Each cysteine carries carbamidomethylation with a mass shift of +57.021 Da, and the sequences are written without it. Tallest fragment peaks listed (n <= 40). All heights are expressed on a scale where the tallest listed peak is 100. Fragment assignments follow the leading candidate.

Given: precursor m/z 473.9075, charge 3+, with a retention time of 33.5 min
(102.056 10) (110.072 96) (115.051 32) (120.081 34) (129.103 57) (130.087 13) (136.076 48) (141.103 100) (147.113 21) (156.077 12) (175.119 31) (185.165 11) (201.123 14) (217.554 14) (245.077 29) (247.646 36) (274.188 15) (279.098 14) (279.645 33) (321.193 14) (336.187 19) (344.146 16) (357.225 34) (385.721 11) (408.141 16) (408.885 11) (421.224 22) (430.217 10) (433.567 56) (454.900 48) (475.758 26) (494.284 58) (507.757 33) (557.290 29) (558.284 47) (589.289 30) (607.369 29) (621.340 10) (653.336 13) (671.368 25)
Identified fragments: Imm-E at 102.056, Imm-H at 110.072, Imm-Y at 136.076, y_1 at 175.119, y_4-64(2+) at 247.646, y_2 at 274.188, y_4(2+) at 279.645, y_5(2+) at 336.187, int. DEV at 344.146, y_3-64 at 357.225, y_6(2+) at 385.721, int. YDE at 408.141, y_3 at 421.224, y_8-64(2+) at 475.758, y_4-64 at 494.284, y_8(2+) at 507.757, y_9-64(2+) at 557.290, y_4 at 558.284, y_9(2+) at 589.289, y_5-64 at 607.369, y_5 at 671.368
Top candidate: K[+114.0429]YDEVLHM[+15.9949]VR 99%
Modified residues: a diglycine remnant of ubiquitin on K1 and oxidation on M8 | Molecular formula: C61H98N18O19S | Share of listed intensity explained: 56% | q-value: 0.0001 | Protein: Coatomer subunit alpha (COPA, P53621) | Protein's organism: Homo sapiens | Neutral mass: 1418.701 Da | Residues the ladder does not order: D3-E4

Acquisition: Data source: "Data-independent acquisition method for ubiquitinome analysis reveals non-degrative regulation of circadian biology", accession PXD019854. Sample species: Homo sapiens. The proteins underwent trypsin digestion. MS instrument: Q Exactive | fragmentation: HCD.